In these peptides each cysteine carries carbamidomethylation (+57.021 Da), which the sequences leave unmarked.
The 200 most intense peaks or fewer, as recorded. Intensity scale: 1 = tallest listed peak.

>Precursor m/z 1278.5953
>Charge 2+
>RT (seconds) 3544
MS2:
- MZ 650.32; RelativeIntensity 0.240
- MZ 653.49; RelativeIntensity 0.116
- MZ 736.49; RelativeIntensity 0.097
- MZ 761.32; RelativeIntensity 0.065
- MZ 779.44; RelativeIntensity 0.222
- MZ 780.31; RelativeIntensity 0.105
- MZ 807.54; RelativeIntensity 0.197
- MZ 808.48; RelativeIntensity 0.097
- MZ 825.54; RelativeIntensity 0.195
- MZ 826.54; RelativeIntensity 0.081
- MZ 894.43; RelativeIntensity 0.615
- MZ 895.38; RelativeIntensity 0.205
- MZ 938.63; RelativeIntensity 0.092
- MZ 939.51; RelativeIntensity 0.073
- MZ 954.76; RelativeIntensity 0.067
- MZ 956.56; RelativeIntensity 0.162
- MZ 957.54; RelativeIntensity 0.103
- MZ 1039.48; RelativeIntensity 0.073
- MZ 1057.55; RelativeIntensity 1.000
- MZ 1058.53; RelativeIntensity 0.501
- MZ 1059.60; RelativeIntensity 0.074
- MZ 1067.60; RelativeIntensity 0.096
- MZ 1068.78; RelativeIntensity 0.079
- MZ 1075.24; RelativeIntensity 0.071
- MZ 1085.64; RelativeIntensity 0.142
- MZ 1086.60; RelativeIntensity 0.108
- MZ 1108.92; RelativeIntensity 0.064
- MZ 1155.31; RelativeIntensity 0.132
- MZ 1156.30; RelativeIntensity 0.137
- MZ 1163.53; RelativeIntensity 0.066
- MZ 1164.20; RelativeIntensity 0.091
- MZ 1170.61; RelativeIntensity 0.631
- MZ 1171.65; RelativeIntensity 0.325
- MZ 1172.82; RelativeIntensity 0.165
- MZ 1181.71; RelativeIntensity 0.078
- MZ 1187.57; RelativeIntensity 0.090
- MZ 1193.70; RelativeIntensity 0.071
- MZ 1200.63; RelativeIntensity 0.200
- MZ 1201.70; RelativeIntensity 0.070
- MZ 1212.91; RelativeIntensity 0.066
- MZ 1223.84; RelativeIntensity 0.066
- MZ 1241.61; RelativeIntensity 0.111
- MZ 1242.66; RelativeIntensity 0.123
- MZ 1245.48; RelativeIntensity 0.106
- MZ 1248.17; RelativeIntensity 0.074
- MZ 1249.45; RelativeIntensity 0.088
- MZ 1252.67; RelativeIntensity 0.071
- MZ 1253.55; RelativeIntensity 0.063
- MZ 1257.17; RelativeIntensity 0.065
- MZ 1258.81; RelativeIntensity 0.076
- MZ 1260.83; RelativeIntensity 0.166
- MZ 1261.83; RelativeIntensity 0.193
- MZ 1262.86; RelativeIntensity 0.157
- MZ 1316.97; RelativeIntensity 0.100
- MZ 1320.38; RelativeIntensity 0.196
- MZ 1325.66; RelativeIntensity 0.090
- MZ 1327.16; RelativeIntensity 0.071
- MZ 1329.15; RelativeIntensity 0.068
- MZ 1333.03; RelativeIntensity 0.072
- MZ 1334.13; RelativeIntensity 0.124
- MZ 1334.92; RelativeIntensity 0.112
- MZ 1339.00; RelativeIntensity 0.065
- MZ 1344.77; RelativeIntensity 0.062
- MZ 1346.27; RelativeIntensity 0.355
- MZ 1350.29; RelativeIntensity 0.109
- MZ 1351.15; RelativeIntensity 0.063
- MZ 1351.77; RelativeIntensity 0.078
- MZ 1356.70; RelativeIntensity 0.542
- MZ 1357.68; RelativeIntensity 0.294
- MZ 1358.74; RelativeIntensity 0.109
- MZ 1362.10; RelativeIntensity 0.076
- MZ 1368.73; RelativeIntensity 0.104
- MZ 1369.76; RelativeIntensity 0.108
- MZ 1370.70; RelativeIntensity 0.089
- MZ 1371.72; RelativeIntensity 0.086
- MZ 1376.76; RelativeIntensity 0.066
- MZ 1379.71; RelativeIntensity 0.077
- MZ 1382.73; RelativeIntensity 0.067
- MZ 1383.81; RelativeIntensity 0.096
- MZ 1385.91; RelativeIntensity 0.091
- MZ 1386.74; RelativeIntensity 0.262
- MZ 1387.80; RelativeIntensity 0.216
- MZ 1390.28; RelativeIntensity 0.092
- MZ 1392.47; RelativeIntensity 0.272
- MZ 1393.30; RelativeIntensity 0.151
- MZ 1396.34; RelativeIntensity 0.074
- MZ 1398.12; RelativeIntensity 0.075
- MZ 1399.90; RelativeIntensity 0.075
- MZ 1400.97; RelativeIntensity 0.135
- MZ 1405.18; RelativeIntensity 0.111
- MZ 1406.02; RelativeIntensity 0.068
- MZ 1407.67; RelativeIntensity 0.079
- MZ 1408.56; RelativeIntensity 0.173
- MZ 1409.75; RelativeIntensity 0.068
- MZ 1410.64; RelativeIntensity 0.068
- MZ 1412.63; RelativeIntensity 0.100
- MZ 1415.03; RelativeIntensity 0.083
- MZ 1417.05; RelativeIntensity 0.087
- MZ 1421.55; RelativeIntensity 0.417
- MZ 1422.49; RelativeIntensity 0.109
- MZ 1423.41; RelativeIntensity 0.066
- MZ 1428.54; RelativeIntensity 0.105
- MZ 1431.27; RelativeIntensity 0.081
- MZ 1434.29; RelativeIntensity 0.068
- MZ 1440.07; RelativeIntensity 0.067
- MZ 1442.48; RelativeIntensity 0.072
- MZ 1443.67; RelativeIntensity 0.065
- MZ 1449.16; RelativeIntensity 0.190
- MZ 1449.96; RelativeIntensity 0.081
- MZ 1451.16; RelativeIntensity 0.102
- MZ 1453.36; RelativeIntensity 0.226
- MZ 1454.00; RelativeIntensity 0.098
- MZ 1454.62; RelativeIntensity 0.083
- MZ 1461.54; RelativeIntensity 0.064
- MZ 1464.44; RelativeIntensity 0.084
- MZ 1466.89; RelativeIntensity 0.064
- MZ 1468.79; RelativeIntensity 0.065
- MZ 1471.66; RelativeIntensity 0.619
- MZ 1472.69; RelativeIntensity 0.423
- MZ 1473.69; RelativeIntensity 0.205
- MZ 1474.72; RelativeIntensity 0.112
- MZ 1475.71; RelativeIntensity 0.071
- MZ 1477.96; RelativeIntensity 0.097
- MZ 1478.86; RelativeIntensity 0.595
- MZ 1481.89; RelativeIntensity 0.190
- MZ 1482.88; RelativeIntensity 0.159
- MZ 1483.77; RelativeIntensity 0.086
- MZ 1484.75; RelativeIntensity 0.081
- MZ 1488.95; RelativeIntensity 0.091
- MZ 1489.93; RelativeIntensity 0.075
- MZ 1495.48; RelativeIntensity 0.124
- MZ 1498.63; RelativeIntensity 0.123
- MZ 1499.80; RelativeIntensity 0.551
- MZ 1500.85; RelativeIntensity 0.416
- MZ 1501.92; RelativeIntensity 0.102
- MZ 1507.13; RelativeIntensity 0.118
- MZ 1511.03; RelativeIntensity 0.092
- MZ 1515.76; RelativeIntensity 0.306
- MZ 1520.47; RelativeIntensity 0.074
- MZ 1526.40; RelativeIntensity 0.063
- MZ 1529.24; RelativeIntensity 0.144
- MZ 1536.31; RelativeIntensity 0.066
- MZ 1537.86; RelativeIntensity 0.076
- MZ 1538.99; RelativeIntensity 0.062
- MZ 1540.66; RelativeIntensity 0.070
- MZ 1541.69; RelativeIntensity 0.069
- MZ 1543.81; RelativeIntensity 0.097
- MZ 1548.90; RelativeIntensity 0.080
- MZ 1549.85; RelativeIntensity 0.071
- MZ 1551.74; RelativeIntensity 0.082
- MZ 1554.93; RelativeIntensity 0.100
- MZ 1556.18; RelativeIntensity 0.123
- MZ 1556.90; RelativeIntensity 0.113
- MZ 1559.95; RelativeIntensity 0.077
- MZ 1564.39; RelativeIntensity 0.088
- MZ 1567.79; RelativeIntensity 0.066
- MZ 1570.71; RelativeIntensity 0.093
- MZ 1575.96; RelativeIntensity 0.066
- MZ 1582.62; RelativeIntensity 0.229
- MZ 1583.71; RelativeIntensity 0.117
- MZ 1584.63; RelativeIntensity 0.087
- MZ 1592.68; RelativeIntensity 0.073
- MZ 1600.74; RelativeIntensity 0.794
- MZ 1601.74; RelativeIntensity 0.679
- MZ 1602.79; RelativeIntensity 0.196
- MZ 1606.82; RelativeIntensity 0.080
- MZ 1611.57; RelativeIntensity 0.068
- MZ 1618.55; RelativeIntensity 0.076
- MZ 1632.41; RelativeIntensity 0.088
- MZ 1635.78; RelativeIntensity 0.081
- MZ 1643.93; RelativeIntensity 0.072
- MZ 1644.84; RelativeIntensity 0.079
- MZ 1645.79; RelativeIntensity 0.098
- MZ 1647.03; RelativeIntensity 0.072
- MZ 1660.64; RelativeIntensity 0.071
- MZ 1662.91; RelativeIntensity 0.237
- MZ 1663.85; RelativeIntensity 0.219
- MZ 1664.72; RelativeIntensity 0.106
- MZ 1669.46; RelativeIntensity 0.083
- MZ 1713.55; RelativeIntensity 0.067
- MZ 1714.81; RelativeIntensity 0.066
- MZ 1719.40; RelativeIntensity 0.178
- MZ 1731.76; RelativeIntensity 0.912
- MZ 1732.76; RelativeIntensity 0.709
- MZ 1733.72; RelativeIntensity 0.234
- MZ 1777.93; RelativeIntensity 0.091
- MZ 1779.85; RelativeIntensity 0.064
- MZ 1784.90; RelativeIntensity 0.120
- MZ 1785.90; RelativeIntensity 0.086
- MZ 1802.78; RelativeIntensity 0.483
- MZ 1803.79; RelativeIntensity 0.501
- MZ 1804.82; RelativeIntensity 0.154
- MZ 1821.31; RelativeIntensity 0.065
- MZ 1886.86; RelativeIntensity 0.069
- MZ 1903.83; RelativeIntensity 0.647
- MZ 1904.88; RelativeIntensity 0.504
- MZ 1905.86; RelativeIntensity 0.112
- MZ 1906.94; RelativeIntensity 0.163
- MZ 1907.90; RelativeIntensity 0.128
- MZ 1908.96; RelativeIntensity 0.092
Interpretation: VLQAQLTAMEDWLYDEGEDTTK [near certain]
Mods: none; Calculated monoisotopic mass: 2555.1737 Da; From protein: Uncharacterized protein (CHLRE_16g677000v5, A0A2K3CVB0); Protein positions: 591-612; Species: Chlamydomonas reinhardtii; Residues the ladder does not order: V1-L6, G17-K22
Fragment ions: 650.32 = y6; 653.49 = b6; 736.49 = b7-18 or y12^2; 761.32 = y7-18; 779.44 = y7; 780.31 = y7 isotope; 807.54 = b8-18; 825.54 = b8; 826.54 = b8 isotope; 894.43 = y8; 895.38 = y8 isotope; 938.63 = b9-18; 956.56 = b9; 957.54 = b9 isotope; 1039.48 = y9-18; 1057.55 = y9; 1058.53 = y9 isotope; 1067.60 = b10-18; 1068.78 = b10-18 isotope; 1085.64 = b10; 1086.60 = b10 isotope; 1170.61 = y10; 1171.65 = y10 isotope; 1200.63 = b11; 1201.70 = b11 isotope; 1356.70 = y11; 1357.68 = y11 isotope; 1368.73 = b12-18; 1386.74 = b12; 1387.80 = b12 isotope; 1454.62 = y12-17; 1471.66 = y12; 1472.69 = y12 isotope; 1499.80 = b13; 1500.85 = b13 isotope; 1600.74 = y13; 1601.74 = y13 isotope; 1662.91 = b14; 1663.85 = b14 isotope; 1714.81 = y14-17; 1731.76 = y14; 1732.76 = y14 isotope; 1777.93 = b15; 1802.78 = y15; 1803.79 = y15 isotope; 1886.86 = y16-17; 1903.83 = y16; 1904.88 = y16 isotope; 1906.94 = b16; 1907.90 = b16 isotope

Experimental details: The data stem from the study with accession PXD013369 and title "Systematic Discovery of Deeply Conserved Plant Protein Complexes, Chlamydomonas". The sample was obtained from Chlamydomonas reinhardtii. Conditions of this sample: run type: fraction series; material: whole cells; fraction: 50. Cleavage enzyme: trypsin. Fragmentation was carried out by CID. The fragment scans are low resolution (about ±0.5 m/z).